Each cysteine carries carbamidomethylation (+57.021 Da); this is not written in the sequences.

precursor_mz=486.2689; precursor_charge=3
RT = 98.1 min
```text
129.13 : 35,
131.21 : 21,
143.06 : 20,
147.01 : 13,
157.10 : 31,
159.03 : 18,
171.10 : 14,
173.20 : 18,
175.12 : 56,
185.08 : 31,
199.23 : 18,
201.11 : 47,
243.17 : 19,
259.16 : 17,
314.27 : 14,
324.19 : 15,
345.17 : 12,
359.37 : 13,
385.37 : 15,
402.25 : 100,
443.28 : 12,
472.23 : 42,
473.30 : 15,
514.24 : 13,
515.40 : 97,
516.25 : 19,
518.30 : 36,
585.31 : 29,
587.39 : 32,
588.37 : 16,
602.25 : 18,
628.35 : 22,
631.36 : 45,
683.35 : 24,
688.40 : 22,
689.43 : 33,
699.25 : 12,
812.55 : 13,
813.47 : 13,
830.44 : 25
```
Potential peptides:
1) LAEELAAATDLALR (0.99)
Calculated monoisotopic mass: 1455.7933 Da | Explained intensity: 33% | Bonds covered: 9 of 13 | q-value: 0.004 | From protein: aspartate--tRNA ligase (AB1Y20_009852, A0AB34K1K9) | Organism: Prymnesium parvum | Precursor neutral mass: 1455.785 Da
Peak identities: 157.10 [a_2 or y_1-H2O] | 175.12 [y_1] | 185.08 [b_2] | 314.27 [b_3 or b_6++] | 359.37 [y_3] | 385.37 [b_8++] | 443.28 [b_4] | 472.23 [y_4] | 473.30 [y_4 iso1] | 585.31 [b_12++] | 587.39 [y_5] | 588.37 [y_5 iso1] | 688.40 [y_6] | 830.44 [y_8]

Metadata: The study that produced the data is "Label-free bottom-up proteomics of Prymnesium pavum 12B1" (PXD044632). Organism(s): Prymnesium parvum. The sample: strain: 12B1; material: lyophilized cell pellet; extract: tryptic peptides (urea/SDS lysate). Proteolysis: trypsin. Mass spectrometer: Orbitrap Fusion. Fragmentation method: HCD. Fragment masses are of low resolution, good to about 0.5 m/z.